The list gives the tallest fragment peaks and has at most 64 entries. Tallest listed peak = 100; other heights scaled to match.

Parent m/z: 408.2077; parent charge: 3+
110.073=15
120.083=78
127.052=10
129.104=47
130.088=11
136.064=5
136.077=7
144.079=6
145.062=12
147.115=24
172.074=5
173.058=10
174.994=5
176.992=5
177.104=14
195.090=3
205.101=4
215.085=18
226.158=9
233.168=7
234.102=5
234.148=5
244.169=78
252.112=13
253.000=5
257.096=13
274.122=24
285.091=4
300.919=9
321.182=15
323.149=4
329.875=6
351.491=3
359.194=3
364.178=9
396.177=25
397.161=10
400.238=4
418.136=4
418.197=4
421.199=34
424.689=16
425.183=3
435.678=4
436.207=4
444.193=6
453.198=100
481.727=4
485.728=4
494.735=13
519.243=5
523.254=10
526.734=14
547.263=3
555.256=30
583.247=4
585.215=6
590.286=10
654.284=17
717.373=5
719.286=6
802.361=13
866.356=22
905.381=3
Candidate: IFRNEGM[Oxidation]DPK
Certainty: confident
Next best: none
Elemental formula: C52H83N15O17S | Error: +16.4 ppm | Explained intensity: 34% | Bond coverage: 6 of 9 | Order not shown by the fragments: R3-G6
Explained peaks: 147.115 (y1); 244.169 (y2); 359.194 (y3); 481.727 (y8²⁺); 555.256 (y9²⁺); 717.373 (b6); 129.104 (y1-H2O); 130.088 (y1-NH3); 226.158 (y2-H2O); 400.238 (b3-NH3); 233.168 (a2); 120.083 (imm. F)
Probably co-isolated: NGFGGHAM[Oxidation]DSSK, 3+, precursor 408.51. Ions: 172.074 (b2); 234.148 (y2); 321.182 (y3); 436.207 (y4); 583.247 (y5); 654.284 (y6); 905.381 (y9)

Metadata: Experimental condition: material: bacterial cells; medium: meat simulation medium; time: exponential growth phase. Proteolytic enzyme: trypsin. How were the spectra acquired? On Q Exactive HF-X, using HCD.